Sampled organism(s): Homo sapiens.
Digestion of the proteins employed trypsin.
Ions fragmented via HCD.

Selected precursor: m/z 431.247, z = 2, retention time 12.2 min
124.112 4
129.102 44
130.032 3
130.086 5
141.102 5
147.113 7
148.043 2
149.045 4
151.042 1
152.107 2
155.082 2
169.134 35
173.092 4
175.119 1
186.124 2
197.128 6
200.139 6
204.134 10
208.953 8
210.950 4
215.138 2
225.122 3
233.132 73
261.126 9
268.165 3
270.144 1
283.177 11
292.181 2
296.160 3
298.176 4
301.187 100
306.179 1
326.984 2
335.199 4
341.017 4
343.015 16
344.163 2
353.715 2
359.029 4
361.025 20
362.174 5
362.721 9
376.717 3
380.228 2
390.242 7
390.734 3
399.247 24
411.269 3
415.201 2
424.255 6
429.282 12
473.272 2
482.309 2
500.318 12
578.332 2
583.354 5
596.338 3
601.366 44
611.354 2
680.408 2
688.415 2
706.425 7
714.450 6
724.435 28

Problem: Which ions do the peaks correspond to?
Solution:
y1: 147.113
y2: 204.134
y3: 301.187
y4: 429.282
y5: 500.318
y6: 601.366
y7: 714.450
b2: 261.126
b3: 362.174
y1-H2O: 129.102
y1-NH3: 130.086
y2-H2O: 186.124
y3-H2O: 283.177
y4-H2O: 411.269
y6-H2O: 583.354
y6-H2O^2: 292.181
b2-CH4SO: 197.128
b3-CH4SO: 298.176
b3-H2O: 344.163
b4-H2O: 415.201
a2: 233.132
parent-CH4SO^2: 399.247
internal PG: 155.082
internal TA: 173.092
internal AK: 200.139
internal IT: 215.138

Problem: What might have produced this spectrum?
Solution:
1. M(+15.99)ITAKPGK [0.99]